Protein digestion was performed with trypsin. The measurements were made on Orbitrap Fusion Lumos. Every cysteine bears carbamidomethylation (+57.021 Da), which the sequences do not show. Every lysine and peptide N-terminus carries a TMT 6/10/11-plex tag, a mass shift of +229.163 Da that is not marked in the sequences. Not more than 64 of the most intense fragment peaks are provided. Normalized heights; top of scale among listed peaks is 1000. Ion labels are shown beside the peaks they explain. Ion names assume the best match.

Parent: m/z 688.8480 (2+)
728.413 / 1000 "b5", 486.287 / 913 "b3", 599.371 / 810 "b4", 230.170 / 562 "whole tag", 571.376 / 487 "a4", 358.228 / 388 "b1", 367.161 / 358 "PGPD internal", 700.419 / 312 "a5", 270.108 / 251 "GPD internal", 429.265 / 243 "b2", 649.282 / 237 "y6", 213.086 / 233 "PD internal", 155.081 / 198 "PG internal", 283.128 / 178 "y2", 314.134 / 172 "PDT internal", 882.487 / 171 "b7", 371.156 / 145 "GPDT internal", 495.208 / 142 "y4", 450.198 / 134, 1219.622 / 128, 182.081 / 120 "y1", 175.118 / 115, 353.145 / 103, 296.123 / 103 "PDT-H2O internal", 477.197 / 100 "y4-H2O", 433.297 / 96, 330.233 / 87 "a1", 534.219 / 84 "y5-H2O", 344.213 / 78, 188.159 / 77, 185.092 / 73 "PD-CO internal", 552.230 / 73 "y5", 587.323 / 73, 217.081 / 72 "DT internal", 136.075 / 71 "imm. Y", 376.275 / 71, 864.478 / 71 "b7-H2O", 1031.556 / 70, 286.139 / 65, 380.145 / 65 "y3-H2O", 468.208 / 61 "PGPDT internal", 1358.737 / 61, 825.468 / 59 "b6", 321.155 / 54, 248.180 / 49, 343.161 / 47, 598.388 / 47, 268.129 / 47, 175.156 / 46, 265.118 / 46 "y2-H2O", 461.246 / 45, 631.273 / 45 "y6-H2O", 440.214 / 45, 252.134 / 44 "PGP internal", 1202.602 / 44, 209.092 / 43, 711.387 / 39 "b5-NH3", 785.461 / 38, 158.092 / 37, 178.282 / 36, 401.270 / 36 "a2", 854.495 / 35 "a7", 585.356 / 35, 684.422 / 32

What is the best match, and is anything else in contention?
1. QAGIEPGPDTY [very strong]

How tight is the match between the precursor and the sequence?
The calculated value is m/z 688.8484, and the resulting error is -0.6 ppm.

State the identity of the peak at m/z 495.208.
m/z 495.208 represents y4, namely the last 4 residues (PDTY), charge 1+.

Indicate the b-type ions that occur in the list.
b1, b2, b3, b4, b5, b6 and b7.